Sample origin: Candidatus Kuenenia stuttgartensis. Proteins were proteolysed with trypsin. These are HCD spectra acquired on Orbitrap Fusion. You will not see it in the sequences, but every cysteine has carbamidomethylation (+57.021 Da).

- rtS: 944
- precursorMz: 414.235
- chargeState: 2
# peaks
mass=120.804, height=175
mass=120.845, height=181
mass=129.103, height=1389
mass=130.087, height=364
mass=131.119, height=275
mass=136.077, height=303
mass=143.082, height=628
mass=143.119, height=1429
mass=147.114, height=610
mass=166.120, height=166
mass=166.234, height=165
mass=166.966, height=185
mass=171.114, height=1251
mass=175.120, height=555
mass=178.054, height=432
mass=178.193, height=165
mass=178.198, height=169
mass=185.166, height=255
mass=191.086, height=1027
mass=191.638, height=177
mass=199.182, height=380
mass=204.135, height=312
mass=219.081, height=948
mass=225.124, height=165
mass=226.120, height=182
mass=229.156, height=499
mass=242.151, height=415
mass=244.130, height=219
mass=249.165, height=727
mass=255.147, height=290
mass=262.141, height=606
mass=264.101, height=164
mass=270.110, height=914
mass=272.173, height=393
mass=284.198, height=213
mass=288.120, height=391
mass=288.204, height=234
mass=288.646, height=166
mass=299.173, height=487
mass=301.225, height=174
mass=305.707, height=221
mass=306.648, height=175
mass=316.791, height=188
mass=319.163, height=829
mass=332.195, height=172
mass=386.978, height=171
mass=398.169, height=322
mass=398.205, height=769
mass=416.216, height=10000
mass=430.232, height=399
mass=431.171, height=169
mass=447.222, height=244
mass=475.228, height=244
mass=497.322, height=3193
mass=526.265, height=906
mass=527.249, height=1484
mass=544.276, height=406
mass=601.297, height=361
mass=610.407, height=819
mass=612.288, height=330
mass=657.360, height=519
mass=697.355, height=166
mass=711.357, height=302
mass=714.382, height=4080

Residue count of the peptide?
Its length is 8 residues.

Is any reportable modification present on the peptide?
Modifications to report: none.

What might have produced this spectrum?
IGLQPGDK (almost certain, 99%)

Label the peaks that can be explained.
[(147.114, "y1"), (262.141, "y2"), (319.163, "y3"), (416.216, "y4"), (544.276, "y5"), (657.360, "y6"), (714.382, "y7"), (171.114, "b2"), (284.198, "b3"), (129.103, "y1-18"), (130.087, "y1-17"), (244.130, "y2-18"), (398.205, "y4-18"), (526.265, "y5-18"), (527.249, "y5-17"), (697.355, "y7-17"), (143.119, "a2"), (226.120, "int. QP"), (242.151, "int. LQ"), (270.110, "int. PGD"), (299.173, "int. GLQ"), (398.169, "int. QPGD")]

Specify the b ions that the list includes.
b2 and b3.